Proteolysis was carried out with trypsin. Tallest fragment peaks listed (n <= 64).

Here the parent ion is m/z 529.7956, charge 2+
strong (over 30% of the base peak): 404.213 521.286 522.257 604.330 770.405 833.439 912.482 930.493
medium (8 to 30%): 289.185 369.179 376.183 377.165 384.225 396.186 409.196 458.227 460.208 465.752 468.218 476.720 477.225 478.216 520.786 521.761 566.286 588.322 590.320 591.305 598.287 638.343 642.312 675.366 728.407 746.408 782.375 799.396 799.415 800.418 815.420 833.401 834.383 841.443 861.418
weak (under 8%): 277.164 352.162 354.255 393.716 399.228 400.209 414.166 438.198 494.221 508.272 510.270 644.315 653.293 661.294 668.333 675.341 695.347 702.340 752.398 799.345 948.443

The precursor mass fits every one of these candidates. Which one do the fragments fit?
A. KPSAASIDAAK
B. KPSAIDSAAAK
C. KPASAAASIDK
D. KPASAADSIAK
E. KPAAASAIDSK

A. Matched b and y ions stand at 12 for A, 10 for B, 8 for C, 8 for D and 4 for E.

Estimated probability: 0.99
Interpreted peaks: 930.49 [y10]; 833.44 [y9]; 521.29 [prec-NH3(2+)]; 770.41 [b8]; 912.48 [b10]; 604.33 [y6]; 404.21 [y4]; 675.37 [y7]; 746.41 [y8]; 520.79 [prec-H2O(2+)]; 728.41 [y8-H2O]; 841.44 [b9]; 465.75 [y10(2+)]; 384.23 [b4]; 638.34 [b7-NH3]; 815.42 [y9-H2O]; 289.19 [y3]; 752.40 [b8-H2O]